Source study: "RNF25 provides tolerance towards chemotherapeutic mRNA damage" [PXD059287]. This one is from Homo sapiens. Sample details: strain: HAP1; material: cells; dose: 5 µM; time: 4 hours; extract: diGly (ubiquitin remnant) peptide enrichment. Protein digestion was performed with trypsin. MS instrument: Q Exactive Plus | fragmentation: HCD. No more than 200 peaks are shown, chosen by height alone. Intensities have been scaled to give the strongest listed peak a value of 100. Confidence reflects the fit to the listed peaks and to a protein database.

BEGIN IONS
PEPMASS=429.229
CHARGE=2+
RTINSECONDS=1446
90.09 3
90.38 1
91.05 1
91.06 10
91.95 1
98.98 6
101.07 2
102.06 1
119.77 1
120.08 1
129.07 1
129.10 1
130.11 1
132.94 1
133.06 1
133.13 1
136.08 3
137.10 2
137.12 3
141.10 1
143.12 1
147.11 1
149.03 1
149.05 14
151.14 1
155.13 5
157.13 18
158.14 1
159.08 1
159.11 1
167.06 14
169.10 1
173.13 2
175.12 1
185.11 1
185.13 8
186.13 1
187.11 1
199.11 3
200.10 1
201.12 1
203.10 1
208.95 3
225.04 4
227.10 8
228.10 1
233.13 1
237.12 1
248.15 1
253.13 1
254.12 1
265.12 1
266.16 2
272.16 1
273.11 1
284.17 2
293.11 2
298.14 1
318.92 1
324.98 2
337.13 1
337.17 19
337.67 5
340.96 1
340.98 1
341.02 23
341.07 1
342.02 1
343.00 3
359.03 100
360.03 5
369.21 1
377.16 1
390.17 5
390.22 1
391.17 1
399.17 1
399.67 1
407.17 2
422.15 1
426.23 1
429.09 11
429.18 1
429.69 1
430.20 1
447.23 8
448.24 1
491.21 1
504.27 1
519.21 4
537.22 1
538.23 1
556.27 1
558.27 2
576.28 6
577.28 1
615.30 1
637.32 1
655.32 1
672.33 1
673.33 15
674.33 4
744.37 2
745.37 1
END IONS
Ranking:
- LAPEYEK(+8.01), probability 0.99
Mods: a heavy SILAC label on K7
Formula: C33[13C]6H60N6[15N]2O13
Theoretical neutral mass: 856.4422 Da
Share of listed intensity explained: 31%
Bonds covered: 6 of 6
Source protein: Protein disulfide-isomerase A4 (PDIA4, P13667)
Explained peaks: 155.13: y1, 284.17: y2, 447.23: y3, 576.28: y4, 673.33: y5, 337.17: y5 2+, 744.37: y6, 185.13: b2, 137.12: y1-H2O, 266.16: y2-H2O, 558.27: y4-H2O, 655.32: y5-H2O, 157.13: a2, 298.14: internal APE, 390.17: internal PEY, 422.15: internal EYE, 519.21: internal PEYE, 102.06: imm(E), 136.08: imm(Y), 158.14: a2 13C, 186.13: b2 13C, 337.67: y5 2+ 13C, 391.17: internal PEY 13C, 448.24: y3 13C, 577.28: y4 13C, 674.33: y5 13C, 745.37: y6 13C